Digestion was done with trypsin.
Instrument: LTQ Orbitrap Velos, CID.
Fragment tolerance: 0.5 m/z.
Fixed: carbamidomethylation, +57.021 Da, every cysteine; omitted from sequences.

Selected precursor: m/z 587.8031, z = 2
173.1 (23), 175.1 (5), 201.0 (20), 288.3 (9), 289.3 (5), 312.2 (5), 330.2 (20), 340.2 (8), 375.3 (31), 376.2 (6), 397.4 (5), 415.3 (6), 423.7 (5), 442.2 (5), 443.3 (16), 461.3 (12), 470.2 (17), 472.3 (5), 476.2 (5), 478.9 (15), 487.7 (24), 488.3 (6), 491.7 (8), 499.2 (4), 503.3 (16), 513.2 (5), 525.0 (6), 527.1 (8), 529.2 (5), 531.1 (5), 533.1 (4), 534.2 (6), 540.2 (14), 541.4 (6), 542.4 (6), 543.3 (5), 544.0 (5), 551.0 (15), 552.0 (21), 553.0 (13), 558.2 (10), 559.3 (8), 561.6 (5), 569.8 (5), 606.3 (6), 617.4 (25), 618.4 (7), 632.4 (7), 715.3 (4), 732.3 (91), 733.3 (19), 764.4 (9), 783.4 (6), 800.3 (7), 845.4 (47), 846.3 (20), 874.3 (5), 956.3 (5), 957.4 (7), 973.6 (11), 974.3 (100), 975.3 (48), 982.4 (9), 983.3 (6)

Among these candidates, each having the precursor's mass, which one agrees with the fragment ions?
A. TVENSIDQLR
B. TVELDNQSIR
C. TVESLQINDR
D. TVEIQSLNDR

It's B: TVELDNQSIR.

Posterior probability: 0.99
Assigned peaks:
mz,ion
173.1,a2
175.1,y1
201.0,b2
288.3,y2
312.2,b3-H2O
330.2,b3
375.3,y3
376.2,y3 iso1
415.3,a4
443.3,b4
478.9,y8-H2O++
487.7,y8++
503.3,y4
540.2,b5-H2O
541.4,b5-H2O iso1
558.2,b5
617.4,y5
618.4,y5 iso1
715.3,y6-NH3
732.3,y6
733.3,y6 iso1
783.4,b7-NH3
800.3,b7
845.4,y7
846.3,y7 iso1
957.4,y8-NH3
974.3,y8
975.3,y8 iso1
982.4,b9-H2O